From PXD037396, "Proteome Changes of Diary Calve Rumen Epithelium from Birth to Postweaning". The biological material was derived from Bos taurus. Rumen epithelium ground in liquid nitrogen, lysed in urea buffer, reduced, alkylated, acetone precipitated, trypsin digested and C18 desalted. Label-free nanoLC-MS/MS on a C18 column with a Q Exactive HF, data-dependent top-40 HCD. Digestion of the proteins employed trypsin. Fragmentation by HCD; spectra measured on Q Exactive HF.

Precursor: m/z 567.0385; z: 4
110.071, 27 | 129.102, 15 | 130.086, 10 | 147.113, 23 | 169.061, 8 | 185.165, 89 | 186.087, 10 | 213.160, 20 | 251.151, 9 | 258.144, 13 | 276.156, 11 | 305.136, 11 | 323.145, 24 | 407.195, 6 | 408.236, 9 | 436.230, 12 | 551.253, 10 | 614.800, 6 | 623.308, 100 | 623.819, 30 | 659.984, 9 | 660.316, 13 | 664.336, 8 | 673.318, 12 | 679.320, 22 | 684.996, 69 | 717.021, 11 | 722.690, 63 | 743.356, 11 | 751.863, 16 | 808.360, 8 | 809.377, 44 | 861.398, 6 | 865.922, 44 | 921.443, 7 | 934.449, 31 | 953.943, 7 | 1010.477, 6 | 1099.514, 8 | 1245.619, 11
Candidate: VLGQHLDQEPAKREEQMEK (firm)
Mods: none
Formula: C95H157N29O33S
Theoretical neutral mass: 2264.1219 Da
Backbone bonds with an ion: 10 of 18
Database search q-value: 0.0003
Protein: Involucrin (IVL, A0ABI0P6Q9)
Location: 351-369
Taxon: Bos taurus
Precursor neutral mass: 2264.125 Da
Assigned peaks: 147.11 -> y(1)+, 276.16 -> y(2)+, 407.20 -> y(3)+, 1245.62 -> y(10)+, 623.31 -> y(10)++, 751.86 -> y(12)++, 809.38 -> y(13)++, 865.92 -> y(14)++, 934.45 -> y(15)++, 685.00 -> y(17)+++, 722.69 -> y(18)+++, 213.16 -> b(2)+, 129.10 -> y(1)-H2O+, 130.09 -> y(1)-NH3+, 258.14 -> y(2)-H2O+, 614.80 -> y(10)-NH3++, 679.32 -> y(11)-NH3++, 743.36 -> y(12)-NH3++, 185.17 -> a(2)+, 186.09 -> int(GQ), 251.15 -> int(HL), 323.15 -> int(GQH), 436.23 -> int(LGQH), 110.07 -> imm. H